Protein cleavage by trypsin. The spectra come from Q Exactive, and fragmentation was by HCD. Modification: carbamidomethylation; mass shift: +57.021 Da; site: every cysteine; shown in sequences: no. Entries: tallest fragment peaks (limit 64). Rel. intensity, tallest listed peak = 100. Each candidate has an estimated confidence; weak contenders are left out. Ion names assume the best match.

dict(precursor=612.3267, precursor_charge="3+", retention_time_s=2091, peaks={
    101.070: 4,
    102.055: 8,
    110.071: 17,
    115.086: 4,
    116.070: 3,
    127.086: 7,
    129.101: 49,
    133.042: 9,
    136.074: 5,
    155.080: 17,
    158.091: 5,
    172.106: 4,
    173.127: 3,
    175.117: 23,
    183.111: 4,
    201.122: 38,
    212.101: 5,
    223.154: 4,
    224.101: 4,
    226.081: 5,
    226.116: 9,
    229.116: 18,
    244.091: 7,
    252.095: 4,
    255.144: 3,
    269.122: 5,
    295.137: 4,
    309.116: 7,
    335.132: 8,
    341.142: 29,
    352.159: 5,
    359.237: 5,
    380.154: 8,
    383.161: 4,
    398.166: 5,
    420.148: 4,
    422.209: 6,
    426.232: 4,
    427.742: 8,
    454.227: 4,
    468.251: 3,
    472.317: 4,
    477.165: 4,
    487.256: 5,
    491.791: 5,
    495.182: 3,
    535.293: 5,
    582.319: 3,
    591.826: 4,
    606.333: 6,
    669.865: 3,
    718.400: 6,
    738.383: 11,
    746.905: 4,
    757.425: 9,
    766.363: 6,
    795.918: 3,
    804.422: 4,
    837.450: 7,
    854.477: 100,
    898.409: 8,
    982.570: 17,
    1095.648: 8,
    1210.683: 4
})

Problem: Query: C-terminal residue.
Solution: R, that is, arginine.

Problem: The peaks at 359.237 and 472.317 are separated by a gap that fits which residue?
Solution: Observed 113.080, residue mass 113.084, matched to leucine or isoleucine (L/I).

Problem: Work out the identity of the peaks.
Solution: 175.117 y1 +R | 359.237 y3 +AL | 472.317 y4 +L | 757.425 y7 +GNN | 854.477 y8 +P | 427.742 y8++ | 982.570 y9 +K | 491.791 y9++ | 1095.648 y10 +I | 1210.683 y11 +D | 669.865 y13++ +GA | 718.400 y14++ +P | 746.905 y15++ +G | 229.116 b2 +VE | 158.091 y1-NH3 | 837.450 y8-NH3 | 738.383 y15-NH3++ | 201.122 a2 | 127.086 GP-CO internal | 155.080 GP internal | 212.101 GPG internal | 226.081 EN-H2O internal | 226.116 PGA internal | 244.091 EN internal | 269.122 NGP internal | 341.142 PGAD internal | 383.161 PGNN internal | 398.166 ENGP internal | 454.227 PGADI internal | 582.319 PGADIK internal | 102.055 imm. E

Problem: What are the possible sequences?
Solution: VENGPGADIKPGNNLALR (firm, 99%)

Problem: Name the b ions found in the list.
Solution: b2.